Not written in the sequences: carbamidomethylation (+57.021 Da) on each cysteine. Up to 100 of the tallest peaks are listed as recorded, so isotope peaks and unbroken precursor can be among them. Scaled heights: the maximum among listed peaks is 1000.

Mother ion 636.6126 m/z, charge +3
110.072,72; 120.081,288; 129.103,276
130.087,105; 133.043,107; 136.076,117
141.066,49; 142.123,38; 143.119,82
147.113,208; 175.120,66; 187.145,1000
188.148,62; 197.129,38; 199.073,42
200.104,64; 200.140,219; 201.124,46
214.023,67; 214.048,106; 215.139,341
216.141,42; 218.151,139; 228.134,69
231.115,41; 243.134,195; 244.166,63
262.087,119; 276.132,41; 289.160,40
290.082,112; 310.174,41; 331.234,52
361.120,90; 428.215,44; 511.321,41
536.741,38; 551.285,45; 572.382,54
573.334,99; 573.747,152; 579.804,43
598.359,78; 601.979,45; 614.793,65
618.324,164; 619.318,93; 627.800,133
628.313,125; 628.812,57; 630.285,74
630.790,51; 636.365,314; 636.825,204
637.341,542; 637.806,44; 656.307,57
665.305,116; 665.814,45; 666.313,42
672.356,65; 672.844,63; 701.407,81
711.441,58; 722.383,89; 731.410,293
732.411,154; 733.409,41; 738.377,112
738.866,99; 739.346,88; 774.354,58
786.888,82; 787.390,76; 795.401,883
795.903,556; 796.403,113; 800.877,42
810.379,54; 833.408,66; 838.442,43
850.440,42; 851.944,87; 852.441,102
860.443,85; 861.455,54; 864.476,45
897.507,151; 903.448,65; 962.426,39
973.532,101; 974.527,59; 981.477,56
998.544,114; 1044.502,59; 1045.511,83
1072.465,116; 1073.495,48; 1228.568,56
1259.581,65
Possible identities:
- CEAAFTGVGCHLCSNPK - 99%
Mods: only the fixed ones
Calculated mass: 1906.8124 Da
Backbone bonds with an ion: 8 of 16
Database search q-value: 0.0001
Protein: FEEL-1 (stab1, E0CZJ3)
Position in protein: 746-762
Assigned peaks: 110.07 is imm. H, 120.08 is imm. F, 129.10 is y1-H2O, 130.09 is y1-NH3, 133.04 is a1, 147.11 is y1, 244.17 is y2, 262.09 is a2, 290.08 is b2, 361.12 is b3, 428.22 is y7²⁺, 536.74 is y9²⁺, 614.79 is y11²⁺, 656.31 is y12-H2O²⁺, 665.31 is y12²⁺, 774.35 is y14²⁺, 800.88 is y15-H2O²⁺, 1072.47 is y9, 1228.57 is y11

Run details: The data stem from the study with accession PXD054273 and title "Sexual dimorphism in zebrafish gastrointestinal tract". Sample origin: Danio rerio. Conditions of this sample: material: gastrointestinal tract. Digest: trypsin. The spectra come from Q Exactive HF, and fragmentation was by HCD.